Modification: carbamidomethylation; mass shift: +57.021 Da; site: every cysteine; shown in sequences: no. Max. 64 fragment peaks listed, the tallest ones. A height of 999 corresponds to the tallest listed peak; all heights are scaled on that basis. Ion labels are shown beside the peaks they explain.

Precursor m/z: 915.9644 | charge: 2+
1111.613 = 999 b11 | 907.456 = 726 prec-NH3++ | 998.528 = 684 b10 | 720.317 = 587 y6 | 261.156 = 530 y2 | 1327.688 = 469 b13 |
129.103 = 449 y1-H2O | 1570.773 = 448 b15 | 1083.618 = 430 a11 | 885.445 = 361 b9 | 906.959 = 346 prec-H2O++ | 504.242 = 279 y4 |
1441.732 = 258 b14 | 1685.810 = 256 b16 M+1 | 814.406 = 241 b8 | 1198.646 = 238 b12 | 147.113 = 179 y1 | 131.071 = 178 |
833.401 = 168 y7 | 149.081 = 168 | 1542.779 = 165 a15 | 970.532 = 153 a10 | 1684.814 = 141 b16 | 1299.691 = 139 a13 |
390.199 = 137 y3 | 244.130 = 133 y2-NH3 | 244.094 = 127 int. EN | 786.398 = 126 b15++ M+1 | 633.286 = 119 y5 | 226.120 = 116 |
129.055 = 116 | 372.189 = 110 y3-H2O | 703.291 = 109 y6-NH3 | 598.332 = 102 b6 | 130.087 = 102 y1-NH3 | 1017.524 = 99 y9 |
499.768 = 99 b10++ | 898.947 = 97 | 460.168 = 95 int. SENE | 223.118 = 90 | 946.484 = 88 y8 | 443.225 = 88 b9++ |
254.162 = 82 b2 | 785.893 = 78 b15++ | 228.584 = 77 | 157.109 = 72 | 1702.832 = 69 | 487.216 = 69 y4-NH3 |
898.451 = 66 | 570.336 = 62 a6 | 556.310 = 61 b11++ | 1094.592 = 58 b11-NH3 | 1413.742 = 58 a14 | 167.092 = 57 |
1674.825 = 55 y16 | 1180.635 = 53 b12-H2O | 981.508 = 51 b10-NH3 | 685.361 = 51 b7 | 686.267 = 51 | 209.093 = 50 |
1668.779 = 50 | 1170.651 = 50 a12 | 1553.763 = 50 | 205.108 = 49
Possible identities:
- RPSSGISEALISENENK (99%)
Modifications: none
Elemental formula: C75H127N23O30
Theoretical neutral mass: 1829.9119 Da
Mass error: +1.3 ppm
Intensity explained: 89%
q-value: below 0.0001
Protein match: Synaptopodin-2 (SYNPO2, Q9UMS6)
Protein's organism: Homo sapiens

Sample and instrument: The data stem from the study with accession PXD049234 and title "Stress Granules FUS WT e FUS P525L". Source species: Homo sapiens. Digestion protease: trypsin. Fragmentation was carried out by HCD, with Orbitrap Exploris 480 as the instrument.